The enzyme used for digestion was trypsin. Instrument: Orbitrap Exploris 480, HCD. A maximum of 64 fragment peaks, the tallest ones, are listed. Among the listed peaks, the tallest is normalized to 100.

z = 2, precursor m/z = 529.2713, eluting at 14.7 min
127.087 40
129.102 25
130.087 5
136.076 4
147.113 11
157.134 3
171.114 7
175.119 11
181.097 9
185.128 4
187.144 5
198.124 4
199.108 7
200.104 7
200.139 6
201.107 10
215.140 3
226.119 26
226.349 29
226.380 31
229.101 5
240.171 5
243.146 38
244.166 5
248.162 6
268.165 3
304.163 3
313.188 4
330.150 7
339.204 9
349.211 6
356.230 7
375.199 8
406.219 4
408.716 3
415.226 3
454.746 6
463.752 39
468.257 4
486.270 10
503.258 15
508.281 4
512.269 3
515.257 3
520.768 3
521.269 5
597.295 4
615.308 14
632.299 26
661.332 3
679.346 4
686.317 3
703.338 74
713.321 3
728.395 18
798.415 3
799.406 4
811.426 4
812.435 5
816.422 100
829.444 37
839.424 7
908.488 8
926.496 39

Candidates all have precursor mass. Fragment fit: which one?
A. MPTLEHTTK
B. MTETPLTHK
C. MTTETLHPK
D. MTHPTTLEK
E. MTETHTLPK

Candidate A: MPTLEHTTK. Matched b and y ions by option: 12 for A, 3 for B, 4 for C, 3 for D and 4 for E.

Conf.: confident
Peak annotations: y1 147.113; y2 248.162; y3 349.211; y4 486.270; y5 615.308; y6 728.395; y7 829.444; y7²⁺ 415.226; y8 926.496; y8²⁺ 463.752; b2 229.101; b3 330.150; y1-H2O 129.102; y1-NH3 130.087; y4-H2O 468.257; y5-H2O 597.295; y7-H2O 811.426; y7-H2O²⁺ 406.219; y8-H2O 908.488; y8-H2O²⁺ 454.746; a2 201.107; internal-PTLEHT 679.346; y7-H2O 13C 812.435